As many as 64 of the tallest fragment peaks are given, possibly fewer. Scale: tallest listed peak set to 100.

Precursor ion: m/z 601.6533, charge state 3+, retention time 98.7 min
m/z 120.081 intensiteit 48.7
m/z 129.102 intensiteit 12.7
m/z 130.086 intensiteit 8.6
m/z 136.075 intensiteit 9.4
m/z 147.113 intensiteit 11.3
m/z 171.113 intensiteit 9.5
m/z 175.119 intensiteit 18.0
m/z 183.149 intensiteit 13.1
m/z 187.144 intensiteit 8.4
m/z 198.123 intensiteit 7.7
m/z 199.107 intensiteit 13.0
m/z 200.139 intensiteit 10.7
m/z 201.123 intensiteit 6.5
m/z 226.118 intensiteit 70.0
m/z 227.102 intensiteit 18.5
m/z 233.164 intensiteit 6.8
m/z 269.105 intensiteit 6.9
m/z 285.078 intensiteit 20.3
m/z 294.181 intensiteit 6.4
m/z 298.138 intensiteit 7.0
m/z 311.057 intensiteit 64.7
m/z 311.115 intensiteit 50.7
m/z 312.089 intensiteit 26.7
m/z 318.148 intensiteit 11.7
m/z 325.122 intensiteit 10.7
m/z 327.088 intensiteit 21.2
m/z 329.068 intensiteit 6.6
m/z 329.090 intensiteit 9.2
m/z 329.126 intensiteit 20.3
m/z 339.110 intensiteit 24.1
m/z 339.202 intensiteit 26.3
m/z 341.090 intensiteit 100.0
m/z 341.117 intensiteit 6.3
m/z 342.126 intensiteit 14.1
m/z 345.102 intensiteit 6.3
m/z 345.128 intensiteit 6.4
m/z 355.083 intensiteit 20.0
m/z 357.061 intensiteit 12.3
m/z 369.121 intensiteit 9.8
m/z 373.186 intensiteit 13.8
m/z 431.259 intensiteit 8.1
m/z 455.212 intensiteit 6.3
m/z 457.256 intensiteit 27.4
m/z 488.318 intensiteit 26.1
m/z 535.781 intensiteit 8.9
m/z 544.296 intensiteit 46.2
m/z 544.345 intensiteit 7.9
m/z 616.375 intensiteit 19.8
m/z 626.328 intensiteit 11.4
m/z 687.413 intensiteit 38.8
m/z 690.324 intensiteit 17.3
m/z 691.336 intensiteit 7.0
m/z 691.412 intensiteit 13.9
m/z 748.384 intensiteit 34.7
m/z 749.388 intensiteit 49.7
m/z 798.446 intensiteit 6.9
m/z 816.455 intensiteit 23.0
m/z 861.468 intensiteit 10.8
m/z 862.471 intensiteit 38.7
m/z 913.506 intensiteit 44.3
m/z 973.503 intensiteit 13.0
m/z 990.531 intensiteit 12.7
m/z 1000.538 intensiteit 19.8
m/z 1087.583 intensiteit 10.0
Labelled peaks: 120.081 [immonium F], 171.113 [b2], 175.119 [y1], 298.138 [internal PEA], 318.148 [b3], 373.186 [internal PQF], 457.256 [y8 2+], 488.318 [y4], 616.375 [y5], 626.328 [b6-CH4SO], 687.413 [y6], 690.324 [b6], 798.446 [y7-H2O], 816.455 [y7], 913.506 [y8], 1000.538 [y9]
Best candidate: LGM(ox)PQFLSPEAQSLLR
Certainty: 0.99
Next best: nothing close
Monoisotopic mass: 1801.9397 Da
Error: -0.9 ppm
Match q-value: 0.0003
Protein match: Ribosomal protein S6 kinase alpha-3 (RPS6KA3, P51812)
Location: 285-300
Organism: Homo sapiens
Neutral mass: 1801.938 Da
Order not fixed by the main ion series: L1-G2, P4-F6, S13-L15

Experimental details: This one is from Homo sapiens. Sample details: strain: hTERT ipn02.3 2lambda Schwann cell line; material: cultured Schwann cells; genotype: NF2 knockout; clone: NF2 knockout clone 3; medium: DMEM with 10% fetal bovine serum; extract: multiplexed kinase inhibitor bead (MIB) enrichment. The peptides come from proteins digested with trypsin. Precursors were fragmented using HCD; instrument: Q Exactive HF.